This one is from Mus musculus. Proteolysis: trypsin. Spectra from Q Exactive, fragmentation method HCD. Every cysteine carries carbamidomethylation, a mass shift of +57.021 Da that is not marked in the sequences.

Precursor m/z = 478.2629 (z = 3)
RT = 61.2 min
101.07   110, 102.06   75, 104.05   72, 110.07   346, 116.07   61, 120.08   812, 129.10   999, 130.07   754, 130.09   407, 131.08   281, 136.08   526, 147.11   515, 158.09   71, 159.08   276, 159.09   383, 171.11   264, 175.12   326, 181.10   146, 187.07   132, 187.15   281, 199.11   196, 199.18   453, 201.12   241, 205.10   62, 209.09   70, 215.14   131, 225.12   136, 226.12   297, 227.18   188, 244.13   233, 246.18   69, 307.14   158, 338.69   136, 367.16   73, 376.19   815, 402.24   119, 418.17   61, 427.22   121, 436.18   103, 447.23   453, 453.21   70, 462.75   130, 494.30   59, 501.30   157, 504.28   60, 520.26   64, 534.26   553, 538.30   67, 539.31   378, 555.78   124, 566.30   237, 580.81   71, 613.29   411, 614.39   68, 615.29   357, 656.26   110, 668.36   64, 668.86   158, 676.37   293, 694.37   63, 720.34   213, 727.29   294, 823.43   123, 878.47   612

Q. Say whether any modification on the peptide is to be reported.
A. Nope.

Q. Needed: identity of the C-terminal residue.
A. That is lysine (K).

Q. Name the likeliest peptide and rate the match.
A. PTLDKPSAETFVK
Certainty: very high

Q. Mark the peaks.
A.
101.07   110 [unknown], 102.06   75 [immonium E], 104.05   72 [unknown], 110.07   346 [unknown], 116.07   61 [unknown], 120.08   812 [immonium F], 129.10   999 [y1-18], 130.07   754 [unknown], 130.09   407 [y1-17], 131.08   281 [unknown], 136.08   526 [unknown], 147.11   515 [y1], 158.09   71 [unknown], 159.08   276 [unknown], 159.09   383 [unknown], 171.11   264 [a2], 175.12   326 [unknown], 181.10   146 [b2-18], 187.07   132 [unknown], 187.15   281 [unknown], 199.11   196 [b2], 199.18   453 [unknown], 201.12   241 [unknown], 205.10   62 [unknown], 209.09   70 [unknown], 215.14   131 [unknown], 225.12   136 [unknown], 226.12   297 [unknown], 227.18   188 [unknown], 244.13   233 [unknown], 246.18   69 [y2], 307.14   158 [unknown], 338.69   136 [y6-18^2], 367.16   73 [unknown], 376.19   815 [unknown], 402.24   119 [unknown], 418.17   61 [unknown], 427.22   121 [b4], 436.18   103 [unknown], 447.23   453 [unknown], 453.21   70 [unknown], 462.75   130 [unknown], 494.30   59 [y4], 501.30   157 [unknown], 504.28   60 [unknown], 520.26   64 [unknown], 534.26   553 [unknown], 538.30   67 [unknown], 539.31   378 [unknown], 555.78   124 [unknown], 566.30   237 [unknown], 580.81   71 [unknown], 613.29   411 [unknown], 614.39   68 [unknown], 615.29   357 [unknown], 656.26   110 [unknown], 668.36   64 [y12^2], 668.86   158 [unknown], 676.37   293 [y6-18], 694.37   63 [y6], 720.34   213 [unknown], 727.29   294 [unknown], 823.43   123 [unknown], 878.47   612 [y8]

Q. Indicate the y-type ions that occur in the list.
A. y1, y2, y4, y6, y8 and y12.

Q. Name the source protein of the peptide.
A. Very-long-chain 3-oxoacyl-CoA reductase (Hsd17b12, O70503), residues 245 to 257.